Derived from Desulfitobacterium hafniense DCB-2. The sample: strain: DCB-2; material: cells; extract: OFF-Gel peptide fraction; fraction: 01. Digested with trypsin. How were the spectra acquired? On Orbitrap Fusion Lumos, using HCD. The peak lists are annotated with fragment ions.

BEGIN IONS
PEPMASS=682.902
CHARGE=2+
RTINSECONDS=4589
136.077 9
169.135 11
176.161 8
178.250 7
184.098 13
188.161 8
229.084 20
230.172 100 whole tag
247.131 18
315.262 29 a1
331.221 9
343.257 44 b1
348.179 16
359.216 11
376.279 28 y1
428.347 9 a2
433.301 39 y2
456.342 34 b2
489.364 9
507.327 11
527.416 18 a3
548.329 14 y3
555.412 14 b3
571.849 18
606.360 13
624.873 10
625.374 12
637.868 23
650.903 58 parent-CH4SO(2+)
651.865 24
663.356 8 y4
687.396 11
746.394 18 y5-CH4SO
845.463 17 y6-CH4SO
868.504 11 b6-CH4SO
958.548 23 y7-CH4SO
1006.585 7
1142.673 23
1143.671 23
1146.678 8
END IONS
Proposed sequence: [TMT6plex]-IIVM[Oxidation]DDGK[TMT6plex] (confidence 99%)
Bond coverage: 7 of 7 | Protein match: ABC transporter related (Dhaf_2245, B8FSR5) | Residues: 544-551 | Protein's organism: Desulfitobacterium hafniense